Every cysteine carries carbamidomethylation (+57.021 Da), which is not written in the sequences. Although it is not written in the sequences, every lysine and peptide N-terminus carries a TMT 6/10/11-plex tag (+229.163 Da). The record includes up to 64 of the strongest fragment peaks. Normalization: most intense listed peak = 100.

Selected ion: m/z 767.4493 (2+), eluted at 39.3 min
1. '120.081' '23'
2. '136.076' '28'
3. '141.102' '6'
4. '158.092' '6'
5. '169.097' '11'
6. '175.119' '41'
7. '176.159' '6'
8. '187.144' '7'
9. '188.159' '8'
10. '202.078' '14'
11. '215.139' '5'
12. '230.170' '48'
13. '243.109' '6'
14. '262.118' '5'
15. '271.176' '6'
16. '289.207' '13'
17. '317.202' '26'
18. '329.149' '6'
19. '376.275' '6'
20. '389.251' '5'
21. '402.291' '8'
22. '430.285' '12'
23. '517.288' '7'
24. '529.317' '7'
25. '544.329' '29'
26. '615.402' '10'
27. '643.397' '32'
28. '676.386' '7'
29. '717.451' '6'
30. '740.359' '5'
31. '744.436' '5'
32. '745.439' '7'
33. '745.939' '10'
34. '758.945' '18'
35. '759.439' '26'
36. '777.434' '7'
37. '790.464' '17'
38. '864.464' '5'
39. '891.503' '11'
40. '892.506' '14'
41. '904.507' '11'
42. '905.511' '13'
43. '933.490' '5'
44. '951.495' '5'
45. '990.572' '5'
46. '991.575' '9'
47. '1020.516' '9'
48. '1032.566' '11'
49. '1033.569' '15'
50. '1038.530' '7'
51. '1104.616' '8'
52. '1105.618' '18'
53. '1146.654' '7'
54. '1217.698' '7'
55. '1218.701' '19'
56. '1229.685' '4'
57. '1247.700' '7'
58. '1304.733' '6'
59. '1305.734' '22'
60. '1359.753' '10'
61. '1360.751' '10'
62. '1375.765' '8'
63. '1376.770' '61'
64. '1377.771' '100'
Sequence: SLNVFNQLTLR [firm, 99%]
PTMs: only the fixed ones
Monoisotopic mass: 1532.8878 Da
Precursor error: -2.4 ppm
From protein: TonB-dependent receptor (EU348_17185, A0A411DR24)
Protein positions: 596-606
Peak labels: 230.170 tag ion, 175.119 y1, 643.397 b4, 544.329 b3, 317.202 b1, 120.081 imm(F), 790.464 b5, 289.207 a1, 430.285 b2, 891.503 y7, 1032.566 b7, 904.507 b6, 615.402 a4, 1104.616 y9, 402.291 a2, 1217.698 y10, 271.176 y2-NH3, 158.092 y1-NH3, 990.572 y8, 389.251 y3, 744.436 y6

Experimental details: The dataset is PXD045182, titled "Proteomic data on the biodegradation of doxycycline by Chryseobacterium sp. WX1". The biological material was derived from Chryseobacterium sp. P567. Recorded for this sample: strain: WX1; material: cells; time: 24 h; medium: doxycycline degradation medium. Peptides were produced with trypsin as the protease. Precursors were fragmented using HCD; instrument: Orbitrap Exploris 480.